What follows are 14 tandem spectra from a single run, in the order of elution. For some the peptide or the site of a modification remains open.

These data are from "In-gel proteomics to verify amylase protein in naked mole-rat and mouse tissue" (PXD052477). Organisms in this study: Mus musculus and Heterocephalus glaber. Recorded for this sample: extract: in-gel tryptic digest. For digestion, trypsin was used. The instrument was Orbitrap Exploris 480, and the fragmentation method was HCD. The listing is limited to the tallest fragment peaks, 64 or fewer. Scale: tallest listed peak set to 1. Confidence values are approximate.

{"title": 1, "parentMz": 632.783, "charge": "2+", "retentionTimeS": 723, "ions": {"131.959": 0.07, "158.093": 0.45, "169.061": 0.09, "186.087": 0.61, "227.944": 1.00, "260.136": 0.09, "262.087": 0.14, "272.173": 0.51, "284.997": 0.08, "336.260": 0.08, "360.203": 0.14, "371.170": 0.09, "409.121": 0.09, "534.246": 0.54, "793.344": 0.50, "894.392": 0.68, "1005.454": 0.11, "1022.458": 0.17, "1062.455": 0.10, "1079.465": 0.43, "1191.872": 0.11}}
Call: NAGQTC(+57.02)VC(+71.04)ANR, medium
Peak identities: 158.093 a_2; 169.061 b_2-NH3; 186.087 b_2; 262.087 internal-TC(+57.02); 360.203 y_3; 371.170 b_4; 534.246 y_4; 793.344 y_6; 894.392 y_7; 1022.458 y_8; 1062.455 y_9-NH3; 1079.465 y_9

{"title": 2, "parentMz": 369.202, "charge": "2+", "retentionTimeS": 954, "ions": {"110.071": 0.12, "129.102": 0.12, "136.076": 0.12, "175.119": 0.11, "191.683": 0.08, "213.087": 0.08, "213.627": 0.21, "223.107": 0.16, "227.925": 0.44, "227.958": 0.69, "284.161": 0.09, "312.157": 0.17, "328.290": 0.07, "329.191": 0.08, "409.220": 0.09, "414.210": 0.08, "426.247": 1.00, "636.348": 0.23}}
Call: TE(-18.01)VPGPR, low / T(-18.01)EVPGPR, very low
Peak identities under the best match: 175.119 y_1; 213.087 b_2; 213.627 y_4 2+; 284.161 a_3; 312.157 b_3; 329.191 y_3; 409.220 y_4-NH3; 426.247 y_4; 636.348 y_6

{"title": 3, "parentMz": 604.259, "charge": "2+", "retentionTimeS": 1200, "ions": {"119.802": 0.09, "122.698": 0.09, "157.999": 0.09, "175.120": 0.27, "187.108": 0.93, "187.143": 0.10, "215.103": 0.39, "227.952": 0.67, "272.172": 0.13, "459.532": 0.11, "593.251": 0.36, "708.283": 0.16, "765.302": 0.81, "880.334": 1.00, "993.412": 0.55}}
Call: DVLDGDSSEDR, high
Peak identities: 175.120 y_1; 187.108 a_2; 215.103 b_2; 593.251 y_5; 708.283 y_6; 765.302 y_7; 880.334 y_8; 993.412 y_9

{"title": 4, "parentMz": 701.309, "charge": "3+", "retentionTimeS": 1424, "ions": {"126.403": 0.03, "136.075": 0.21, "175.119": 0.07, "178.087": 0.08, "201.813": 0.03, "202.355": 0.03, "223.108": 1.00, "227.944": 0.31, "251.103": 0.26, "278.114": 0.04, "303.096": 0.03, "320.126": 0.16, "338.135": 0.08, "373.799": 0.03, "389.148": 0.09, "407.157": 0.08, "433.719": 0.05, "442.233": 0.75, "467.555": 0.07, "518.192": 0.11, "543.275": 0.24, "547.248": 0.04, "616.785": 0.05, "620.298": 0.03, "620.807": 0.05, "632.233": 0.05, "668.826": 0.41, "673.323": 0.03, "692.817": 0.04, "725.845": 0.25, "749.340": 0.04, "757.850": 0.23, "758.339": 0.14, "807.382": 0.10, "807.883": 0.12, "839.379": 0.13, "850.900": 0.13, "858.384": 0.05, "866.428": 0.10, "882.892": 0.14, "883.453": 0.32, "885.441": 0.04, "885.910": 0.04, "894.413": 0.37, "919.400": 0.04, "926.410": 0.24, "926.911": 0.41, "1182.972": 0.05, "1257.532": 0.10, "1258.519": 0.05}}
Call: SYSSYNPAM(+15.99)SDPSRPPC(+71.04)R, low
Peak identities: 136.075 imm(Y); 175.119 y_1; 223.108 a_2; 251.103 b_2; 278.114 internal-YN; 320.126 b_3-H2O; 338.135 b_3; 407.157 b_4-H2O; 433.719 y_7-NH3 2+; 442.233 y_7 2+; 518.192 internal-PAM(+15.99)SD; 543.275 y_4; 616.785 y_10 2+; 725.845 y_13-CH4SO 2+; 749.340 y_13-NH3 2+; 757.850 y_13 2+; 807.382 y_14-CH4SO 2+; 807.883 y_14-CH4SO 2+ iso1; 839.379 y_14 2+; 850.900 y_15-CH4SO 2+; 866.428 y_7-NH3; 882.892 y_15 2+; 883.453 y_7; 894.413 y_16-CH4SO 2+; 926.410 y_16 2+; 926.911 y_16 2+ iso1

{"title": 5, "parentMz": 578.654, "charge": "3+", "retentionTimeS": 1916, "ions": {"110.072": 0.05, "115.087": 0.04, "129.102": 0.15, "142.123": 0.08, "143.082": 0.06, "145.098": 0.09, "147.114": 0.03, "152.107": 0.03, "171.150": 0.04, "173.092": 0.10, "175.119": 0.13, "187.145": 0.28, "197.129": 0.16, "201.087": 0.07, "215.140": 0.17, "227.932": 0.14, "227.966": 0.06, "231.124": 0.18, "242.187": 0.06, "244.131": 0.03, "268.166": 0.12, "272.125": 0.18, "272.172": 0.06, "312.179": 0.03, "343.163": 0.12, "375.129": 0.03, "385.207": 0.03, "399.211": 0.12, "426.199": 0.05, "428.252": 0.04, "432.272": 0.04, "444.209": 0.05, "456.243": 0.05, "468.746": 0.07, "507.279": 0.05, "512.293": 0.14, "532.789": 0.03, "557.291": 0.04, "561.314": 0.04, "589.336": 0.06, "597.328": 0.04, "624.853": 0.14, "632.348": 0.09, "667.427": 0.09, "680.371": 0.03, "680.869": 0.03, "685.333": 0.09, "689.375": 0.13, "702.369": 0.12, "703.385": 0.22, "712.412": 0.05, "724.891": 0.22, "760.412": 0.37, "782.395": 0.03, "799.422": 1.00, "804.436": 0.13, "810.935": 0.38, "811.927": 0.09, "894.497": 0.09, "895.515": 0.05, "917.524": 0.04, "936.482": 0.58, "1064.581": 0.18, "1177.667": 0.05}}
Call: ITAAEALKHPW(+3.99)ISHR, fairly high
Peak identities: 110.072 imm(H); 115.087 internal-AA-CO; 143.082 internal-AA; 145.098 internal-TA-CO; 173.092 internal-TA; 175.119 y_1; 187.145 a_2; 197.129 b_2-H2O; 201.087 internal-AE; 215.140 b_2; 242.187 internal-LK; 244.131 internal-TAA; 268.166 b_3-H2O; 272.125 internal-AAE; 312.179 y_2; 343.163 internal-AAEA; 385.207 internal-AEAL; 399.211 y_3; 468.746 y_7 2+; 507.279 y_13 3+; 512.293 y_4; 532.789 y_8 2+; 557.291 b_6; 589.336 y_9 2+; 624.853 y_10 2+; 680.371 y_11-H2O 2+; 680.869 y_11-NH3 2+; 689.375 y_11 2+; 702.369 y_5; 703.385 b_13-NH3 2+; 724.891 y_12 2+; 760.412 y_13 2+; 782.395 y_6-NH3; 799.422 y_6; 810.935 y_14 2+; 917.524 b_9-H2O; 936.482 y_7; 1064.581 y_8; 1177.667 y_9

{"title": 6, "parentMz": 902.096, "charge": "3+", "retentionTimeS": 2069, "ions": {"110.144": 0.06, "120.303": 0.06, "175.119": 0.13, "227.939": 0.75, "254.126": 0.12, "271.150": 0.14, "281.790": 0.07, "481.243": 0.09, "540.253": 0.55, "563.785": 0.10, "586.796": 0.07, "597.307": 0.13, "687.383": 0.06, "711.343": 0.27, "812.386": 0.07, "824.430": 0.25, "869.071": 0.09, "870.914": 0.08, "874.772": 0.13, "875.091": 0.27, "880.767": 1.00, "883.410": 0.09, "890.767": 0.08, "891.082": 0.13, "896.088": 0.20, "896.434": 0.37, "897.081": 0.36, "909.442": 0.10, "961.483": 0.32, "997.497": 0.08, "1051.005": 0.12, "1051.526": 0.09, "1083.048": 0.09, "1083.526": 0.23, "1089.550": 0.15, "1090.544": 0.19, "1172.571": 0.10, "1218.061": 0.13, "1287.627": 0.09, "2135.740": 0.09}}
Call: NRPGN(+0.98)SLEKEVENM(+15.99)GAHLNAYSTR, fairly high
Peak identities: 175.119 y_1; 254.126 b_2-NH3; 271.150 b_2; 481.243 y_8 2+; 540.253 b_5; 563.785 b_10 2+; 597.307 y_5; 711.343 y_6; 824.430 y_7; 880.767 precursor-CH4SO 3+; 896.088 precursor-H2O 3+; 896.434 precursor-NH3 3+; 909.442 y_16-H2O 2+; 961.483 y_8; 997.497 b_9; 1089.550 y_10; 1090.544 y_10 iso1

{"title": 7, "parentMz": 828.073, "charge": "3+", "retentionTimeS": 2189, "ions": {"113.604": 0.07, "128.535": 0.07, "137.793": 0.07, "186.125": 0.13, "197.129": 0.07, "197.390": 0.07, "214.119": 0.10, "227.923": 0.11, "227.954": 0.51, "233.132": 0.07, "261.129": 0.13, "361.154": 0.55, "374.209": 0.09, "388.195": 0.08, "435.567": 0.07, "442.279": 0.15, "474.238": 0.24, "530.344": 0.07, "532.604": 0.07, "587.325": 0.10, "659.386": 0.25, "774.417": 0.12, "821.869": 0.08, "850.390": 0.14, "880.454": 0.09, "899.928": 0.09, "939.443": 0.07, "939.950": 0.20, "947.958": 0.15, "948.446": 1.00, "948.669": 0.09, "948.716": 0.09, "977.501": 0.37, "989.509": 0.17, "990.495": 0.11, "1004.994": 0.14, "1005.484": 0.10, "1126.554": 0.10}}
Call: NVM(+15.99)LLPVGSADDGAHSQN(+0.98)EKLNR, fairly high
Peak identities: 186.125 a_2; 197.129 internal-PV; 214.119 b_2; 233.132 internal-M(+15.99)L-CO; 261.129 internal-M(+15.99)L; 361.154 b_3; 374.209 internal-M(+15.99)LL; 474.238 b_4; 530.344 y_4; 587.325 b_5; 659.386 y_5; 774.417 y_6; 821.869 y_15 2+; 850.390 y_16 2+; 899.928 y_17 2+; 939.443 y_18-H2O 2+; 939.950 y_18-NH3 2+; 948.446 y_18 2+; 989.509 y_8; 1004.994 y_19 2+; 1126.554 y_9

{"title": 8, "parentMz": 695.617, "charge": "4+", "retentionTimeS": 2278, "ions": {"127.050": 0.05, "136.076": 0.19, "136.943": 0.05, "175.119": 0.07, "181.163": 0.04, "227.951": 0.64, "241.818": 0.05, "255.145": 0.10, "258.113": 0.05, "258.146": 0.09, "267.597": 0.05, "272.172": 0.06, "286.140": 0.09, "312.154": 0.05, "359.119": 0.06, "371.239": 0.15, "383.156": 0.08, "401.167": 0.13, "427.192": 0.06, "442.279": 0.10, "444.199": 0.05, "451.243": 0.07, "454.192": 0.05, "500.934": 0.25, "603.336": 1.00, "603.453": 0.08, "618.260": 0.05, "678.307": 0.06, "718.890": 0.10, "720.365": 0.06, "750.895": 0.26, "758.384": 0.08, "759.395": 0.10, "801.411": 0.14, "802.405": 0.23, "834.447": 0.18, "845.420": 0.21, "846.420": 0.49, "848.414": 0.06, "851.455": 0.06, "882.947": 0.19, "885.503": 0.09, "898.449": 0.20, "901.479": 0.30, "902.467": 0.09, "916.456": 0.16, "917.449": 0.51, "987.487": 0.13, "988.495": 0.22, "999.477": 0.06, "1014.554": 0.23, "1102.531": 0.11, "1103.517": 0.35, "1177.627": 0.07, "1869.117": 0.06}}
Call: STSQRIEVLYTPTAM(+15.99)IRPDPPHPR at M+1, fairly high
Peak identities: 136.076 imm(Y); 175.119 y_1; 255.145 y_2-NH3; 258.113 b_3-H2O; 272.172 y_2; 451.243 b_8 2+; 500.934 y_13 3+; 603.336 y_5; 718.890 y_13-CH4SO 2+; 750.895 y_13 2+; 758.384 b_20 3+; 801.411 y_14 2+; 802.405 b_7; 882.947 y_15 2+; 901.479 b_8; 1014.554 b_9; 1177.627 b_10

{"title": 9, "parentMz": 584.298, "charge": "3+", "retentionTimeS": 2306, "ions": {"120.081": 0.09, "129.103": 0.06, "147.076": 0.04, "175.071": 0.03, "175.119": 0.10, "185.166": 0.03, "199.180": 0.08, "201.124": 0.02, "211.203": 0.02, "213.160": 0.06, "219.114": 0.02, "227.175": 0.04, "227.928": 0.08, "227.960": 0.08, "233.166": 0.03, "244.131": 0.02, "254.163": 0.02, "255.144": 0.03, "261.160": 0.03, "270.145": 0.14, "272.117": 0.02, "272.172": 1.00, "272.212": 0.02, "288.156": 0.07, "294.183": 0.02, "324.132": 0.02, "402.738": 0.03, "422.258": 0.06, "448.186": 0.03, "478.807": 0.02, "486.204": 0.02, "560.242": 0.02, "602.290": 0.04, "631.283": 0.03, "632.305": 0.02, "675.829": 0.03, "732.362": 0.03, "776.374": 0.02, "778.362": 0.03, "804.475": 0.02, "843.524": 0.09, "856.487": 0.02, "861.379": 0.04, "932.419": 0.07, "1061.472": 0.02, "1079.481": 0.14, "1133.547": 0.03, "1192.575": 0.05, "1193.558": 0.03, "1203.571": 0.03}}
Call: SSIIFAGGDKW(+15.99)SVDPR, very low
Peak identities: 120.081 imm(F); 147.076 a_2; 175.071 b_2; 175.119 y_1; 199.180 internal-II-CO; 201.124 internal-SI; 219.114 internal-FA; 227.175 internal-II; 233.166 internal-IF-CO; 244.131 internal-DK; 254.163 y_2-H2O; 255.144 y_2-NH3; 261.160 internal-IF; 270.145 b_3-H2O; 272.172 y_2; 288.156 b_3; 602.290 y_11 2+; 675.829 y_12 2+; 732.362 y_13 2+; 1203.571 y_11

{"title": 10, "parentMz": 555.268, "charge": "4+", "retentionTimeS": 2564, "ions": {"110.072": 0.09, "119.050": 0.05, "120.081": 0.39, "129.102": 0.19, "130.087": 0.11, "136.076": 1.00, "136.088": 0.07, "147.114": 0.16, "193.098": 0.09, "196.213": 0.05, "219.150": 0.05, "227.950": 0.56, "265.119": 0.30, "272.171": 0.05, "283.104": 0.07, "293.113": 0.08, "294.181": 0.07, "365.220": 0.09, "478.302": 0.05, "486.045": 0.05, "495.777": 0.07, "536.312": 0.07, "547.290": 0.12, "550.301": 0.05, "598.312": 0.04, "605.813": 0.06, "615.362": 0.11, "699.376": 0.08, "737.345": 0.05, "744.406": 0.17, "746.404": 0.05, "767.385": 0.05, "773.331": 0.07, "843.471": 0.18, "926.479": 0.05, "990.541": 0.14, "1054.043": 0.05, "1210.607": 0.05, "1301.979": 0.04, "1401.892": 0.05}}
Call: YETEKNN(+0.98)GAGYFVEHLAFK, medium / YETEKN(+0.98)NGAGYFVEHLAFK, very low
Peak identities under the best match: 110.072 imm(H); 120.081 imm(F); 129.102 y_1-H2O; 130.087 y_1-NH3; 136.076 imm(Y); 147.114 y_1; 265.119 a_2; 293.113 b_2; 294.181 y_2; 365.220 y_3; 478.302 y_4; 495.777 y_8 2+; 605.813 y_10 2+; 615.362 y_5; 744.406 y_6; 843.471 y_7; 990.541 y_8; 1210.607 y_10

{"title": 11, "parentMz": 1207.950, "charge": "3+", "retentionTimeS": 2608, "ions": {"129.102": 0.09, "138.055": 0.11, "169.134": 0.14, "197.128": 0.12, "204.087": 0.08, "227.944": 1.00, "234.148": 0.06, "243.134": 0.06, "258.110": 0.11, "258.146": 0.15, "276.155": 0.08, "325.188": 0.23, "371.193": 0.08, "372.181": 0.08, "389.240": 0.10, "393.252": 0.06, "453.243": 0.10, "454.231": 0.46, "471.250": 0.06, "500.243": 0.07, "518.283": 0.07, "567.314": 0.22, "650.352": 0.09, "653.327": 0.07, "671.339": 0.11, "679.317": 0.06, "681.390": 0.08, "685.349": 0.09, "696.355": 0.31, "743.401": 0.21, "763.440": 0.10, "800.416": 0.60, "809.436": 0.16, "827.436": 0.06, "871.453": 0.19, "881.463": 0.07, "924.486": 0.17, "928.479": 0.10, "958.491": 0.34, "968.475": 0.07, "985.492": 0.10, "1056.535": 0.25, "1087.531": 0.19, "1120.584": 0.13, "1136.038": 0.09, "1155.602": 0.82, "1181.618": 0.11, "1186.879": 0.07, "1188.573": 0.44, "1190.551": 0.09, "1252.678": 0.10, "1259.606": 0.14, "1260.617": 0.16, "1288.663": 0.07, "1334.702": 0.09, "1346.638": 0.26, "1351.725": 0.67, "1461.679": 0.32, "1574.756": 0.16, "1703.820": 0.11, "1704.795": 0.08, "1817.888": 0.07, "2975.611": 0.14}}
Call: AVGTAAAEKEQVPVPVQEIEIDSATESAGPQEIEK at M+1, high
Peak identities: 129.102 y_1-H2O; 169.134 internal-VP-CO; 197.128 internal-VP; 243.134 internal-EI; 258.110 internal-EQ; 258.146 y_2-H2O; 276.155 y_2; 325.188 internal-QVP; 371.193 internal-QEI; 389.240 y_3; 393.252 internal-VPVP; 453.243 b_6-H2O; 454.231 internal-EQVP; 471.250 b_6; 518.283 y_4; 567.314 internal-PVQEI; 650.352 internal-PVPVQE; 653.327 b_8-H2O; 671.339 b_8; 696.355 internal-PVQEIE; 743.401 y_6; 800.416 y_7; 871.453 y_8; 928.479 b_10; 958.491 y_9; 1056.535 b_11; 1087.531 y_10; 1155.602 b_12; 1181.618 b_23 2+; 1188.573 y_11; 1252.678 b_13; 1259.606 y_12; 1260.617 y_12 iso1; 1334.702 b_14-NH3; 1346.638 y_13; 1351.725 b_14; 1461.679 y_14; 1574.756 y_15; 1703.820 y_16

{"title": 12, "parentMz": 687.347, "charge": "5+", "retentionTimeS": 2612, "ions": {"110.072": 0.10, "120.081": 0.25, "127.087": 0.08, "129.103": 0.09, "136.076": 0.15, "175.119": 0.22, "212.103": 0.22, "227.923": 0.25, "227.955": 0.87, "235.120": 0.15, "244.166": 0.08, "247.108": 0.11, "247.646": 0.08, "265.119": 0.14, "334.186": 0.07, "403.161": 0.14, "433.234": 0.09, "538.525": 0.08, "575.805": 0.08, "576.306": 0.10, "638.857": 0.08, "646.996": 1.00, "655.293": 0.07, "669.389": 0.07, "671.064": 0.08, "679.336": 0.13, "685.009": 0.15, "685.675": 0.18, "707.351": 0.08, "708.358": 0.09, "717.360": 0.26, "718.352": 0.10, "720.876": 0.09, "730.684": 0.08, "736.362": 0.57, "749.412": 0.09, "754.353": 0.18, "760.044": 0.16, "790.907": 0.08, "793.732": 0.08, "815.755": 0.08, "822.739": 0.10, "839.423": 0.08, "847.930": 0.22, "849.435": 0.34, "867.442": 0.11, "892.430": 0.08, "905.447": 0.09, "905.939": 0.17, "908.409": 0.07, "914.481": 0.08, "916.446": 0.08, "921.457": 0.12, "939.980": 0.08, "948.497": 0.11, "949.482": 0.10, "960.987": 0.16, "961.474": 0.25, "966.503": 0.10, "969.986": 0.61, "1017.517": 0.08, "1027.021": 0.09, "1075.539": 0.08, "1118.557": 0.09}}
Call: EYQPHVIVSTAGPNPFNTLTDRELEEYRR at M+1, high
Peak identities: 110.072 imm(H); 120.081 imm(F); 136.076 imm(Y); 175.119 y_1; 212.103 internal-PN; 235.120 internal-PH; 247.646 y_3 2+; 265.119 a_2; 334.186 internal-PHV; 403.161 b_3-H2O; 433.234 y_6 2+; 575.805 y_8 2+; 576.306 y_8 2+ iso1; 646.996 y_15 3+; 655.293 b_5; 685.009 y_16 3+; 717.360 y_17 3+; 736.362 y_18 3+; 754.353 b_6; 760.044 y_19 3+; 790.907 y_12 2+; 793.732 y_20 3+; 822.739 y_21 3+; 839.423 y_13-NH3 2+; 847.930 y_13 2+; 849.435 b_7-H2O; 867.442 b_7; 921.457 y_14 2+; 948.497 b_8-H2O; 949.482 b_8-NH3; 960.987 y_15-H2O 2+; 961.474 y_15-NH3 2+; 966.503 b_8; 969.986 y_15 2+; 1027.021 y_16 2+; 1075.539 y_17 2+

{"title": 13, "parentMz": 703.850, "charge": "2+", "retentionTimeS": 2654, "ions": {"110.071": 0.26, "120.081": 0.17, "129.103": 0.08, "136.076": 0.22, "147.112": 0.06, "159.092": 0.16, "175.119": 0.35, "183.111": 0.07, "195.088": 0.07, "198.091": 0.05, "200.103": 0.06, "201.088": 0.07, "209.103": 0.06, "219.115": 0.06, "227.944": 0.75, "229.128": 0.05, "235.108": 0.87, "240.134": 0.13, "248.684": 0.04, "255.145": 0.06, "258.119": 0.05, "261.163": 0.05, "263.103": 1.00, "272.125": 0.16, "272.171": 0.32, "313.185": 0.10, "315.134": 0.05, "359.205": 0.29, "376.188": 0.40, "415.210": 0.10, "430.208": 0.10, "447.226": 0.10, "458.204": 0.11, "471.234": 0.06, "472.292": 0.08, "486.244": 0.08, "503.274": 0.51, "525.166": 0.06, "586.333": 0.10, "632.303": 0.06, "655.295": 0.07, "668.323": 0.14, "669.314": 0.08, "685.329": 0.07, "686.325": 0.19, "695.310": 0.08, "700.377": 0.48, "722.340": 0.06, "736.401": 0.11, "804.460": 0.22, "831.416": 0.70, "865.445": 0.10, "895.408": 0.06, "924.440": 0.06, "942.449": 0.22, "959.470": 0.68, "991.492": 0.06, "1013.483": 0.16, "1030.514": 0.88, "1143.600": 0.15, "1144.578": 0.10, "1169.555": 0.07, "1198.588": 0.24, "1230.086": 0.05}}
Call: DFLAQMNNLSPR at M+1, high
Peak identities: 120.081 imm(F); 175.119 y_1; 200.103 internal-AQ; 235.108 a_2; 255.145 y_2-NH3; 261.163 internal-FL; 263.103 b_2; 272.171 y_2; 313.185 internal-LAQ; 359.205 y_3; 376.188 b_3; 447.226 b_4; 471.234 y_8-H2O 2+; 472.292 y_4; 586.333 y_5; 700.377 y_6; 831.416 y_7; 942.449 y_8-NH3; 959.470 y_8; 1013.483 y_9-NH3; 1030.514 y_9; 1143.600 y_10

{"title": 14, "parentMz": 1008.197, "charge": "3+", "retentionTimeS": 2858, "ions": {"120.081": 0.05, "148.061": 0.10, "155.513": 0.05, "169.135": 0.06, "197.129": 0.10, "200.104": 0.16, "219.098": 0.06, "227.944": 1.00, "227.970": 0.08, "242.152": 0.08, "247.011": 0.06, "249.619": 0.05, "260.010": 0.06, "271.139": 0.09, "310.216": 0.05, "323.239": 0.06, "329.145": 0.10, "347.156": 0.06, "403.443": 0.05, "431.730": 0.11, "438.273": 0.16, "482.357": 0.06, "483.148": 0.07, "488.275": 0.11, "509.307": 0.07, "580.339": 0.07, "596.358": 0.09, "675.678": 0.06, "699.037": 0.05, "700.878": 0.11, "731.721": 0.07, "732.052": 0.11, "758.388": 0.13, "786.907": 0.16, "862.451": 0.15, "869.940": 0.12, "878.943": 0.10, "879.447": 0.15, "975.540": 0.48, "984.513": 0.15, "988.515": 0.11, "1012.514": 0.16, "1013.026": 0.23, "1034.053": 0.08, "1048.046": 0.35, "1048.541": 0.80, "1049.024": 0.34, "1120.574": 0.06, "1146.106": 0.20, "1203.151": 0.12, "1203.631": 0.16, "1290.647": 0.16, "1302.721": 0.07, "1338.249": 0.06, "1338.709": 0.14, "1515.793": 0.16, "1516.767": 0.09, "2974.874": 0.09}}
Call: RTPLQHELPAWADGPSPLGAPVLQAAQAE at M+2, fairly high
Peak identities: 148.061 y_1; 219.098 y_2; 242.152 internal-LGA; 271.139 internal-QAA; 310.216 internal-PVL; 329.145 y_3-H2O; 347.156 y_3; 431.730 b_7 2+; 438.273 internal-PVLQ; 488.275 b_8 2+; 509.307 internal-PVLQA; 596.358 b_5; 700.878 b_12 2+; 758.388 b_13 2+; 786.907 b_14 2+; 862.451 b_7; 869.940 b_16-H2O 2+; 878.943 b_16 2+; 879.447 b_16 2+ iso1; 975.540 b_8; 1012.514 b_19 2+; 1048.046 b_20 2+; 1048.541 b_20 2+ iso1; 1146.106 b_22 2+; 1515.793 b_13